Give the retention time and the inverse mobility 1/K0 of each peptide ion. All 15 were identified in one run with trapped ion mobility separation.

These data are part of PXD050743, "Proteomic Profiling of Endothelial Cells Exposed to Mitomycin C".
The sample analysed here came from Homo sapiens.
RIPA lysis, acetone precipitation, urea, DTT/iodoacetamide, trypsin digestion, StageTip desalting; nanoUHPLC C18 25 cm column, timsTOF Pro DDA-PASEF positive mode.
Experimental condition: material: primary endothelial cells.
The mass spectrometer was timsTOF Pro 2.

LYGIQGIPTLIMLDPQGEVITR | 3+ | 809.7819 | 62.1 min | 0.939
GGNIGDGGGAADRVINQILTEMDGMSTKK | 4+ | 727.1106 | 59.9 min | 0.940
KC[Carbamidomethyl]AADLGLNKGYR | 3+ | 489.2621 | 12.0 min | 0.834
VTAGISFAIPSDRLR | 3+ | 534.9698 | 40.1 min | 0.755
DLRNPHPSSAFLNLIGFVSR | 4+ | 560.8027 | 58.4 min | 0.847
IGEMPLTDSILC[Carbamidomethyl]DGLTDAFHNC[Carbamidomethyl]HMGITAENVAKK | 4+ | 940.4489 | 55.6 min | 1.081
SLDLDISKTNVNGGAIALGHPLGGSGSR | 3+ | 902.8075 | 42.0 min | 1.120
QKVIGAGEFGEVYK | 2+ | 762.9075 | 25.0 min | 1.014
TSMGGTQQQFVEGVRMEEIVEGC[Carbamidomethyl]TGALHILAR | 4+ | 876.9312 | 56.0 min | 1.056
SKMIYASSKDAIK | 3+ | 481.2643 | 10.9 min | 0.795
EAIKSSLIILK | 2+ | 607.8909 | 32.5 min | 0.922
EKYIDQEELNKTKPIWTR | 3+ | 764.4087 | 25.5 min | 0.969
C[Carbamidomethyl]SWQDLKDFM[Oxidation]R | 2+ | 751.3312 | 33.9 min | 1.019
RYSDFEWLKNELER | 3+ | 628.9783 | 42.9 min | 0.893
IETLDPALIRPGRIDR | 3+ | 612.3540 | 33.5 min | 0.804